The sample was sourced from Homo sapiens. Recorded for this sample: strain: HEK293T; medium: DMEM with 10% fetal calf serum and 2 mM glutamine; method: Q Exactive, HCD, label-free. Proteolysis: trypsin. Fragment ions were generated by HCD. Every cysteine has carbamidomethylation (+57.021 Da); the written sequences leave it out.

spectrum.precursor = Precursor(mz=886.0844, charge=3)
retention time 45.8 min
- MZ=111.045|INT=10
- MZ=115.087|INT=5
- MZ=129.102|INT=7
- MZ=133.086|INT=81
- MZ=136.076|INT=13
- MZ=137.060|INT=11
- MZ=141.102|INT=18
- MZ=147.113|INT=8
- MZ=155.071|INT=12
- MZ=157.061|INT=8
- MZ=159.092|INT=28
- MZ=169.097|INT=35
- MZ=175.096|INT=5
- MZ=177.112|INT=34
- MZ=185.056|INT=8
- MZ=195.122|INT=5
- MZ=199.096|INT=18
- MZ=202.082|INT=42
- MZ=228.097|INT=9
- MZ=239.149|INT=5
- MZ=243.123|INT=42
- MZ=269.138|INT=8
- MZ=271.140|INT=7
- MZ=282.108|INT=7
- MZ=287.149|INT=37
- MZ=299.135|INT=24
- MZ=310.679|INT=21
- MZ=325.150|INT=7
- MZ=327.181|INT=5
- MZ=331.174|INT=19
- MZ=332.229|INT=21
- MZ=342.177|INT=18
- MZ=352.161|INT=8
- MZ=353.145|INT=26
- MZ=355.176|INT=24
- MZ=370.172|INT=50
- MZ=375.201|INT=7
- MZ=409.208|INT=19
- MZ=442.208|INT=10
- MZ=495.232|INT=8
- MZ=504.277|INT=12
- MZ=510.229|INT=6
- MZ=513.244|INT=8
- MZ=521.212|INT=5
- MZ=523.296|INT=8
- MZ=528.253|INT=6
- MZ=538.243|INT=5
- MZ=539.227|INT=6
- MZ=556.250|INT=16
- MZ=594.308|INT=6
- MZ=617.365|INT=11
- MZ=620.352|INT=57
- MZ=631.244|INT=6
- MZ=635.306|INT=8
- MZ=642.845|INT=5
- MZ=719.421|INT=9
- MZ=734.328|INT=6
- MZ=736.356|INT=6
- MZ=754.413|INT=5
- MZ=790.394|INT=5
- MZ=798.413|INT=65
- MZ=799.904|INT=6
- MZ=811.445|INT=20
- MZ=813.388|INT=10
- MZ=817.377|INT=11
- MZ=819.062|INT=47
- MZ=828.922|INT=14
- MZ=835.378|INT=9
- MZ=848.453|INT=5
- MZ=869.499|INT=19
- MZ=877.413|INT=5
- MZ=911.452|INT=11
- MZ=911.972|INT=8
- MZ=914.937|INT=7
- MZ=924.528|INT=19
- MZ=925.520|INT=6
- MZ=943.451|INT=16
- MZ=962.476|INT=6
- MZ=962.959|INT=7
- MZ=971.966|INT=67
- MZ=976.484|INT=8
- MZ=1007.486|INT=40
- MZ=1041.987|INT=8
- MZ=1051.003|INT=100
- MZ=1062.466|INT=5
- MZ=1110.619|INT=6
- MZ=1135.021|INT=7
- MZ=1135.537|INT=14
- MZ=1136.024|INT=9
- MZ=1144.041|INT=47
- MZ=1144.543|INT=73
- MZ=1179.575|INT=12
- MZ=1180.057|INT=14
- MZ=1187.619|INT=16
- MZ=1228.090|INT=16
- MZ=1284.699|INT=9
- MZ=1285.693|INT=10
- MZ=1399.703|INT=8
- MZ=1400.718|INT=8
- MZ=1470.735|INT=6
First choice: SNPAWSAGGGDWADSSSVLGHLGDGKK
Confidence: high, 99%
Modified residues: none
Elemental formula: C114H170N34O40
Calculated mass: 2655.2314 Da
Mass error: +0.0 ppm
Explained intensity: 58%
Bond coverage: 20 of 26
Organism: Homo sapiens
Stretches of unproven order: S1-N2, G10-D11, S17-V18, G23-D24, G25-K26
Annotation: 147.113 = y1 | 332.229 = y3 | 504.277 = y5 | 617.365 = y6 | 754.413 = y7 | 811.445 = y8 | 924.528 = y9 | 1110.619 = y11 | 1284.699 = y13 | 642.845 = y13(2+) | 1399.703 = y14 | 1470.735 = y15 | 828.922 = y16(2+) | 914.937 = y18(2+) | 943.451 = y19(2+) | 971.966 = y20(2+) | 1007.486 = y21(2+) | 1051.003 = y22(2+) | 1144.041 = y23(2+) | 1179.575 = y24(2+) | 1228.090 = y25(2+) | 819.062 = y25(3+) | 202.082 = b2 | 299.135 = b3 | 370.172 = b4 | 556.250 = b5 | 129.102 = y1-18 | 877.413 = y17-18(2+) | 962.959 = y20-18(2+) | 1041.987 = y22-18(2+) | 1135.021 = y23-18(2+) | 1135.537 = y23-17(2+) | 185.056 = b2-17 | 282.108 = b3-17 | 352.161 = b4-18 | 353.145 = b4-17 | 538.243 = b5-18 | 539.227 = b5-17 | 271.140 = a3 | 342.177 = a4 | 528.253 = a5 | 141.102 = int. PA-28 | 169.097 = int. PA | 355.176 = int. PAW | 442.208 = int. PAWS | 513.244 = int. PAWSA | 159.092 = immonium W | 1144.543 = y23(2+) 13C | 1285.693 = y13 13C | 1400.718 = y14 13C
Probable co-eluting peptide: EQFDTLTPEPPVDPNQEVPPGPPR, 3+, precursor 886.10. Ions: 523.296 = y5 | 620.352 = y6 | 719.421 = y7 | 835.378 = b7 | 1187.619 = y11